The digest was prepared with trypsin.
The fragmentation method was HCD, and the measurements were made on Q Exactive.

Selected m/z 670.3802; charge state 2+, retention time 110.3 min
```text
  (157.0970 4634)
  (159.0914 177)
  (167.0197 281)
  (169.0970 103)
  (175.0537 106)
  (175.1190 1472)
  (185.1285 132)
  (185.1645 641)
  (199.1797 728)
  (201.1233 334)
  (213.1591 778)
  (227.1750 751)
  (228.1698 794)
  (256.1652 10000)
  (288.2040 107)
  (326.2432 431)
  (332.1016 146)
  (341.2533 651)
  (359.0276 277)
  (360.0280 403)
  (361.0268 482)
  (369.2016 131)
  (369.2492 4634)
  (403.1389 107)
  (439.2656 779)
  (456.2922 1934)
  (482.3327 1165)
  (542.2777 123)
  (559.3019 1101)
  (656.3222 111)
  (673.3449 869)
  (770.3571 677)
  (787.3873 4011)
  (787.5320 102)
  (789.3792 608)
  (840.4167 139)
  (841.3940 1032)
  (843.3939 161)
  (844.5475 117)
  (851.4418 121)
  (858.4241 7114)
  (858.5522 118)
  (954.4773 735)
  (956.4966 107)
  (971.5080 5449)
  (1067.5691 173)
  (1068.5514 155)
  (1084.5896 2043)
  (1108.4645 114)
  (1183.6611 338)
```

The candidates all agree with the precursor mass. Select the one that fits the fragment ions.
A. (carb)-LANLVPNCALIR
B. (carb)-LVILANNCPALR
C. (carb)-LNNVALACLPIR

Candidate B, (carb)-LVILANNCPALR. The counts of b and y ions that match are 4 for A, 14 for B and 4 for C.

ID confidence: fairly high
Fragment matches: 157.0970 (b_1); 169.0970 (internal PA); 175.1190 (y_1); 185.1285 (internal LA); 185.1645 (internal VI-CO); 199.1797 (internal IL-CO); 213.1591 (internal VI); 227.1750 (internal IL); 228.1698 (a_2); 256.1652 (b_2); 288.2040 (y_2); 326.2432 (internal VIL); 332.1016 (internal NNC); 341.2533 (a_3); 369.2492 (b_3); 403.1389 (internal ANNC); 439.2656 (y_4-NH3); 456.2922 (y_4); 482.3327 (b_4); 542.2777 (y_5-NH3); 559.3019 (y_5); 656.3222 (y_6-NH3); 673.3449 (y_6); 770.3571 (y_7-NH3); 787.3873 (y_7); 841.3940 (y_8-NH3); 858.4241 (y_8); 954.4773 (y_9-NH3); 971.5080 (y_9); 1067.5691 (y_10-NH3); 1084.5896 (y_10); 1183.6611 (y_11)